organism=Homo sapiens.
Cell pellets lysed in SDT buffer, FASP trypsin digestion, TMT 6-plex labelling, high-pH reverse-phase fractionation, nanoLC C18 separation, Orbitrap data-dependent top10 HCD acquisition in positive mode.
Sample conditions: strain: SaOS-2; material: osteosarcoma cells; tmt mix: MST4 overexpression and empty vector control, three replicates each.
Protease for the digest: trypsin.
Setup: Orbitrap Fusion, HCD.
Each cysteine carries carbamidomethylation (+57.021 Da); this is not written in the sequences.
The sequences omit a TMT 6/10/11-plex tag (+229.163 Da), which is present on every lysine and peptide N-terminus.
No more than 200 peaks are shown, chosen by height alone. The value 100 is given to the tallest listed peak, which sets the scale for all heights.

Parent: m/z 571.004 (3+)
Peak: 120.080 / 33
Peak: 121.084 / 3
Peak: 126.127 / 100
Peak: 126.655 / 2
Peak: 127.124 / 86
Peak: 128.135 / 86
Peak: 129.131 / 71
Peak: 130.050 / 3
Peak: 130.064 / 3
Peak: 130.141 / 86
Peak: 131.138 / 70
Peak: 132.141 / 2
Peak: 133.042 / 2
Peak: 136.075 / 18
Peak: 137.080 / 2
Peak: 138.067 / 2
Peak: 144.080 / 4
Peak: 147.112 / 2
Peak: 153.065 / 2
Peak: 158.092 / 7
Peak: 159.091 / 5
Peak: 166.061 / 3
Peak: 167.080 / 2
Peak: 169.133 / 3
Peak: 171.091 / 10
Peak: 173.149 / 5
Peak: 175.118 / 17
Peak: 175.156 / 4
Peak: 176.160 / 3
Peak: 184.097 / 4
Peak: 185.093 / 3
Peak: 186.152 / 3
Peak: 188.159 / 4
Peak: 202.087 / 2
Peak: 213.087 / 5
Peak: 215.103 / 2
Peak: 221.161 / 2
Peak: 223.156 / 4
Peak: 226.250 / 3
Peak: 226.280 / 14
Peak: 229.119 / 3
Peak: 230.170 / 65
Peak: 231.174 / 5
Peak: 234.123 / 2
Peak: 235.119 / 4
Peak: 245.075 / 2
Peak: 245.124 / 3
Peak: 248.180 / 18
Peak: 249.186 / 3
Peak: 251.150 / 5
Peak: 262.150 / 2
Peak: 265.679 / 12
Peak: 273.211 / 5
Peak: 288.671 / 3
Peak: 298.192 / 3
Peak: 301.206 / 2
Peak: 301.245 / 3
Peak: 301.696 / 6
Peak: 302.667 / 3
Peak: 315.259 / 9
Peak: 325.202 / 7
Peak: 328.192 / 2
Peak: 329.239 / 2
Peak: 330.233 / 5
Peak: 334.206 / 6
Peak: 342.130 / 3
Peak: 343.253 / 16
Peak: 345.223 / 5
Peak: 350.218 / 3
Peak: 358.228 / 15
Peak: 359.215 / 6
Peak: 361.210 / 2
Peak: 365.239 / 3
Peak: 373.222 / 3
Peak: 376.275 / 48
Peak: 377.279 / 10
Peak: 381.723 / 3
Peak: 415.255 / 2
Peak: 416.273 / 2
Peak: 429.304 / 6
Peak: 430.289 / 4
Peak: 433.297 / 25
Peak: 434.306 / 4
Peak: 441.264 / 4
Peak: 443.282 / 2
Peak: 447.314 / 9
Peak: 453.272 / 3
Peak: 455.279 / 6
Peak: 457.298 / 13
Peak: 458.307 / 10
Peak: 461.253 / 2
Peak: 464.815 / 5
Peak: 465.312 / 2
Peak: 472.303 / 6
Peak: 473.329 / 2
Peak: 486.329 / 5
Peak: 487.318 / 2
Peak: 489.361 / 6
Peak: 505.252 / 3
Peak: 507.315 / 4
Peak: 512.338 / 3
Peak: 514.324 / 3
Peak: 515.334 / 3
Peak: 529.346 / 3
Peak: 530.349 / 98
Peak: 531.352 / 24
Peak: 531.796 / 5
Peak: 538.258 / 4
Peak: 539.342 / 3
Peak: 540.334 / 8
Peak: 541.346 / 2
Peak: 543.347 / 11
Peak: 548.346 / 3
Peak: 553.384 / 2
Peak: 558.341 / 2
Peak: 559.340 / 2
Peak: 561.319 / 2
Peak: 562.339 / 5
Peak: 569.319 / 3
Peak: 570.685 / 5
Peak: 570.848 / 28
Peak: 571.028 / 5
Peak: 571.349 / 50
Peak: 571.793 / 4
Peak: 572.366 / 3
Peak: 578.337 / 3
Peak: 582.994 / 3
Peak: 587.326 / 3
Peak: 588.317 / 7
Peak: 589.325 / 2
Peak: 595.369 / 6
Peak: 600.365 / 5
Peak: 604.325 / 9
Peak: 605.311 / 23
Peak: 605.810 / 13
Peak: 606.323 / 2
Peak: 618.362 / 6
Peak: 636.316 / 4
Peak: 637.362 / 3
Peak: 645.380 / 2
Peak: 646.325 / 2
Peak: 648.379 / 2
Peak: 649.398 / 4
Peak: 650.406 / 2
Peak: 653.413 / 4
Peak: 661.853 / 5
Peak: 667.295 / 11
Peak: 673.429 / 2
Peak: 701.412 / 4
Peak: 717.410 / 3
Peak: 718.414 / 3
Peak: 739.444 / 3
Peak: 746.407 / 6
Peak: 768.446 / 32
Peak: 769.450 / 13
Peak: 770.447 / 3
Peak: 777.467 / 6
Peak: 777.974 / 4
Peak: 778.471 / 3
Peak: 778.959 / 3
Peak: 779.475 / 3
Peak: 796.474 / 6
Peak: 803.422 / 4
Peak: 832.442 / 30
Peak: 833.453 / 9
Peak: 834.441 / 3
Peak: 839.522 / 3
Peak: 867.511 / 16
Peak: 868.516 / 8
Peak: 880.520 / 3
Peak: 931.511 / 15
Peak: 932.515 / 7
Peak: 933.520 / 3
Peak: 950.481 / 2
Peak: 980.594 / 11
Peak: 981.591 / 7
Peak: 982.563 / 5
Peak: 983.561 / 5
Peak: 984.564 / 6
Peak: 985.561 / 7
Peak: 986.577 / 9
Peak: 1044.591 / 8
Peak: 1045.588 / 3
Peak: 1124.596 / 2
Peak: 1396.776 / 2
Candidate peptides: {"QM(ox)VIDVLHPGK": "secure"}
Modified residues: oxidation on M2
Calculated mass: 1709.9904 Da
Explained intensity: 57%
Bonds covered: 9 of 10
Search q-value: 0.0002
Organism: Homo sapiens
Ion assignments: 376.275 [y1], 433.297 [y2], 530.349 [y3], 265.679 [y3^2], 334.206 [y4^2], 358.228 [b1], 604.325 [b3], 717.410 [b4], 832.442 [b5], 931.511 [b6], 1044.591 [b7], 416.273 [y2-17], 512.338 [y3-18], 649.398 [y4-18], 441.264 [b2-64], 540.334 [b3-64], 653.413 [b4-64], 768.446 [b5-64], 867.511 [b6-64], 980.594 [b7-64], 330.233 [a1], 350.218 [int VLH], 230.170 [whole tag], 126.127 [tag reporter], 127.124 [tag reporter], 128.135 [tag reporter], 129.131 [tag reporter], 130.141 [tag reporter], 131.138 [tag reporter], 132.141 [tag reporter+i], 231.174 [whole tag+i], 377.279 [y1+i], 531.352 [y3+i], 650.406 [y4-18+i], 769.450 [b5-64+i], 770.447 [b5-64+2i], 833.453 [b5+i], 868.516 [b6-64+i], 932.515 [b6+i], 933.520 [b6+2i], 981.591 [b7-64+i], 1045.588 [b7+i]